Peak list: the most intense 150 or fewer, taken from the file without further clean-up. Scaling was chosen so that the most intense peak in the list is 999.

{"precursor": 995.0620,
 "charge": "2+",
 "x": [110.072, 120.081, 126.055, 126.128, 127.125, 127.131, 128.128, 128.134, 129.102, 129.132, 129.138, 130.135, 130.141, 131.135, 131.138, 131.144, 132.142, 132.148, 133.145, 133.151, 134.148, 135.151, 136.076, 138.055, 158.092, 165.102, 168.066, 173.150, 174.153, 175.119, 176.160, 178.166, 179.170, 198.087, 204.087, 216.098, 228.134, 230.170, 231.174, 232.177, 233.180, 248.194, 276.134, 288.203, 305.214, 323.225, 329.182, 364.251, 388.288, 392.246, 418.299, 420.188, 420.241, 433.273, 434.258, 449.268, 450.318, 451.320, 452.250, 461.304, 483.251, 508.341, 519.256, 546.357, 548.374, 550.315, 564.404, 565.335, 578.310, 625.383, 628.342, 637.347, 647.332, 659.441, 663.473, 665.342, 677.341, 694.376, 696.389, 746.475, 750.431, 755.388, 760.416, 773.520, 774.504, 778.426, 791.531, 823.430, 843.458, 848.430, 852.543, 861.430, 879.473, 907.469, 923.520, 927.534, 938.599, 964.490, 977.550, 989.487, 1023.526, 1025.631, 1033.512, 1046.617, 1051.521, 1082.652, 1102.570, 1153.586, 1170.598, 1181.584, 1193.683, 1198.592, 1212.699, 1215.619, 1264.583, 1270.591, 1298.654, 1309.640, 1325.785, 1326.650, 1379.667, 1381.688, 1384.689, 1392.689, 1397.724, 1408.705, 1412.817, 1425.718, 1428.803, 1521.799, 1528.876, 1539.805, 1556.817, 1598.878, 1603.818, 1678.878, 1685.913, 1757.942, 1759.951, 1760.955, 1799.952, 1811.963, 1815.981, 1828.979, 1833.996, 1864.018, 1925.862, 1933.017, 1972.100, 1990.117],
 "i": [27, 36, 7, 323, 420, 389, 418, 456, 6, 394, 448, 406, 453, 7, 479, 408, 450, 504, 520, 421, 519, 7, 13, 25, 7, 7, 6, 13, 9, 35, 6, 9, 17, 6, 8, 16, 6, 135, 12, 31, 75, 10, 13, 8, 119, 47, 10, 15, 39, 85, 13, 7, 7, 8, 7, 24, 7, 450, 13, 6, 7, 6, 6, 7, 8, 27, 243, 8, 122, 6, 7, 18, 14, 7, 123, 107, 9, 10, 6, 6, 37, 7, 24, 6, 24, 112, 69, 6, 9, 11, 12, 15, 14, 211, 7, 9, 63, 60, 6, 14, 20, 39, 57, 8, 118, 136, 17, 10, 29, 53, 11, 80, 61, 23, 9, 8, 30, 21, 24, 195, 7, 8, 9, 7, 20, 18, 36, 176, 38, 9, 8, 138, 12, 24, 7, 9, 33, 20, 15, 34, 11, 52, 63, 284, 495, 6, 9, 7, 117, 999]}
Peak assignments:
120.081,imm F
126.128,reporter ion
127.125,reporter ion
127.131,reporter ion
128.128,reporter ion
128.134,reporter ion
129.132,reporter ion
129.138,reporter ion
130.135,reporter ion
130.141,reporter ion
131.135,reporter ion
131.138,reporter ion
131.144,reporter ion
132.142,reporter ion
132.148,reporter ion
133.145,reporter ion
133.151,reporter ion
134.148,reporter ion
135.151,reporter ion
228.134,internal QV
276.134,internal FQ
305.214,whole tag
364.251,a1
392.246,b1
420.188,internal GSFQ
449.268,b2
451.320,y1
550.315,a3
564.404,y2
578.310,b3
637.347,a4
647.332,b4-H2O
663.473,y3
665.342,b4
750.431,a5
760.416,b5-H2O
773.520,y4-H2O
774.504,y4-NH3
778.426,b5
791.531,y4
879.473,a6
907.469,b6
938.599,y5
964.490,b7
1023.526,a8
1025.631,y6
1033.512,b8-H2O
1051.521,b8
1082.652,y7
1170.598,a9
1193.683,y8-H2O
1198.592,b9
1298.654,a10
1326.650,b10
1397.724,a11
1425.718,b11
Proposed peptide: (+304.21)-SGESLEGSFQVIK(+304.21)
How sure: confident, 99%
Chemical formula: C76[13C]14H147N17[15N]4O28 | Intensity explained: 74% | Bond coverage: 12 of 12 | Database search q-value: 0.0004 | Protein: Ubiquitin-like modifier-activating enzyme 6 (UBA6, A0A9F2KUC4) | Protein's organism: Python bivittatus | Observed mass: 1988.109 Da | Residues the ladder does not order: none

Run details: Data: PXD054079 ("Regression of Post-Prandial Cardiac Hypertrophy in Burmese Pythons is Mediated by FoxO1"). The biological source of the sample is Python bivittatus. Experimental condition: material: heart ventricle tissue; mixed: pooled feeding timepoints (TMT multiplex). Digestion protease: trypsin. For these measurements the instrument was Q Exactive HF-X. The software merged each recognised isotope cluster into one peak at charge 1.